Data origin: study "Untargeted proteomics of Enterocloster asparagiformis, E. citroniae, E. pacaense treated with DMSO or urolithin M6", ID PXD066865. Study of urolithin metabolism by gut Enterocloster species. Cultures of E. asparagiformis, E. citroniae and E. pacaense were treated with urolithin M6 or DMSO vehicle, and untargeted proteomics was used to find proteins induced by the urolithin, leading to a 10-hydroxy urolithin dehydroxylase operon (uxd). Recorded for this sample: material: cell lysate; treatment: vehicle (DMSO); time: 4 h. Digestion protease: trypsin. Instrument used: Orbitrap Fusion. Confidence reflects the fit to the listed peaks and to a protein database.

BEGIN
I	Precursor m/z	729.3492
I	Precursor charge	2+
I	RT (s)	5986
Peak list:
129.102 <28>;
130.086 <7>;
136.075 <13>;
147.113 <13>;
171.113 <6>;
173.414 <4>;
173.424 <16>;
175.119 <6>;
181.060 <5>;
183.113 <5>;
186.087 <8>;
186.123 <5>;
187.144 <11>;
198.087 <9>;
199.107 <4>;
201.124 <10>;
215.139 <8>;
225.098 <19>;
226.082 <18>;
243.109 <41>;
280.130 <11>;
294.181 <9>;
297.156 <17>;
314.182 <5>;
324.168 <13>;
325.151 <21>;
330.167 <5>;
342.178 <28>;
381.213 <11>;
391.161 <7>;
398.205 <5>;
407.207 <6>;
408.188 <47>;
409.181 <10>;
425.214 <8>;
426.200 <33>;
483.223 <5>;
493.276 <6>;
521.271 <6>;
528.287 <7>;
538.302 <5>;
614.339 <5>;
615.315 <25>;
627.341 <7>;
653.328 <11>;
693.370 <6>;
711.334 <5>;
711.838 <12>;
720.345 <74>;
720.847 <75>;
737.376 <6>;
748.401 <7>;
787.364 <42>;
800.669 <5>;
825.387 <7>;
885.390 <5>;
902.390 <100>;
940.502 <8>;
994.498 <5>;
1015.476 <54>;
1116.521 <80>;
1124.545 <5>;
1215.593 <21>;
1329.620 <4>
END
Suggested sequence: QNVTIDGDSFSFK 99%
Calculated monoisotopic mass: 1456.6834 Da
Mass error: +0.3 ppm
Bond coverage: 10 of 12
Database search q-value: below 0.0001
Protein: Cell wall-binding repeat protein (CLOSTASPAR_01069, C0CVR6)
Position in protein: 385-397
Explained peaks:
y1-H2O: 129.10
y1-NH3: 130.09
y1: 147.11
internal VT-H2O: 183.11
internal TI-CO: 187.14
internal VT: 201.12
internal TI: 215.14
b2-H2O: 225.10
b2-NH3: 226.08
b2: 243.11
y2: 294.18
a3: 314.18
b3-H2O: 324.17
b3-NH3: 325.15
internal TID: 330.17
b3: 342.18
y3: 381.21
b4-H2O: 425.21
b4-NH3: 426.20
y4: 528.29
b5-H2O: 538.30
y5: 615.32
b6-H2O: 653.33
b7-NH3: 711.33
prec-H2O²⁺: 720.35
prec-H2O²⁺ iso1: 720.85
y7: 787.36
y8: 902.39
y9: 1015.48
y10: 1116.52
y11: 1215.59